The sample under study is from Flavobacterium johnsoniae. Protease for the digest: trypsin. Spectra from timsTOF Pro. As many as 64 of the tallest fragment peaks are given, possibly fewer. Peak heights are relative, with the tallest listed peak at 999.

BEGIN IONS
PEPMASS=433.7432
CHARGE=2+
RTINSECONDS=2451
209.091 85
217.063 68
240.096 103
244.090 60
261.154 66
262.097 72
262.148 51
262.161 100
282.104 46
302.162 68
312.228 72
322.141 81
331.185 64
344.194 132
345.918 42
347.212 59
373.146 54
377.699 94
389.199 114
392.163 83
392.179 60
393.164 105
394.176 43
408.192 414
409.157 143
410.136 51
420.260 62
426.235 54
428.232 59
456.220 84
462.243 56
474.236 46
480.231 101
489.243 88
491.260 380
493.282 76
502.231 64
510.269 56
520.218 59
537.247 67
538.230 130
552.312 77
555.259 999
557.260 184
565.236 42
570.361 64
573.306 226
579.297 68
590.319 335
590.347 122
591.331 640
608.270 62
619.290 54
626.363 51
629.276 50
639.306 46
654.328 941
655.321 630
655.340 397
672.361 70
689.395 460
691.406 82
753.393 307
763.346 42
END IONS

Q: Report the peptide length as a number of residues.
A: Length: 7 residues.

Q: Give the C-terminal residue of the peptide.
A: Lysine (K)

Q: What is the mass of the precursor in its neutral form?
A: 865.472 Da; that is (m/z − 1.00728) times 2.

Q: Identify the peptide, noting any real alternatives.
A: IVVFM[+15.9949]NK
Estimated confidence: 99%
Runners-up: n/a

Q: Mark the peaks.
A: 555.259 -> y4 | 654.328 -> y5 | 689.395 -> y6-CH4SO | 408.192 -> y3 | 491.260 -> y4-CH4SO | 753.393 -> y6 | 409.157 -> internal FM[+15.9949]N | 344.194 -> y3-CH4SO | 538.230 -> y4-NH3 | 312.228 -> b3 | 537.247 -> y4-H2O | 261.154 -> y2 | 394.176 -> internal VFM[+15.9949]

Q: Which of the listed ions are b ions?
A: b3.

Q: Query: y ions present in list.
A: y2, y3, y4, y5 and y6.